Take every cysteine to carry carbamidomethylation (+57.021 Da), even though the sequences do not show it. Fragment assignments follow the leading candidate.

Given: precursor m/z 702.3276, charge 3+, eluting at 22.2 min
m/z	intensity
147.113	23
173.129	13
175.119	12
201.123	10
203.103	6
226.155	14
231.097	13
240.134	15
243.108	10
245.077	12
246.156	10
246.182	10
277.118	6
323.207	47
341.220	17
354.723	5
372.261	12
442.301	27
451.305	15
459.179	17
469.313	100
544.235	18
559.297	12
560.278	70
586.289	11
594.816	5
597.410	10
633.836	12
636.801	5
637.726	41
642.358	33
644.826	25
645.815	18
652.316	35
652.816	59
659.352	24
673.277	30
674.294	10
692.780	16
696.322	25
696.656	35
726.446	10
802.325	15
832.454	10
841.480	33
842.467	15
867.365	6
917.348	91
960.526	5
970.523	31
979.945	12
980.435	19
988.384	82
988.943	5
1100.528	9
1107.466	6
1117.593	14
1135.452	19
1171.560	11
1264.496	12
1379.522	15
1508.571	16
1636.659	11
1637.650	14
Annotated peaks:
147.113	y1
372.261	y3
469.313	y4
597.410	y5
726.446	y6
841.480	y7
970.523	y8
1117.593	y9
559.297	y9^2
594.816	y10^2
544.235	b4
673.277	b5
802.325	b6
917.348	b7
459.179	b7^2
988.384	b8
1135.452	b9
1264.496	b10
1379.522	b11
1508.571	b12
1636.659	b13
867.365	b14^2
979.945	b16^2
451.305	y4-H2O
354.723	y6-H2O^2
1107.466	a9
696.322	parent-H2O^3
696.656	parent-NH3^3
226.155	int KP
245.077	int ED
277.118	int FE
323.207	int KPP
1637.650	b13 13C
What it could be:
* REEEEEDAFEDEKPPKK [very strong]
Mods: none
Theoretical neutral mass: 2103.9597 Da
Explained intensity: 57%
Bond coverage: 12 of 16
Neutral mass: 2103.961 Da
Stretches of unproven order: R1-E4, P15-K16

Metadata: The sample under study is from Homo sapiens. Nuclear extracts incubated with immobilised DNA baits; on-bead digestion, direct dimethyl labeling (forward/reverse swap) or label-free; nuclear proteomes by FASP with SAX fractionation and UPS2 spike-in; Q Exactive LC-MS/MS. Sample details: method: label-free. The digesting enzyme was trypsin. MS/MS fragmentation: HCD.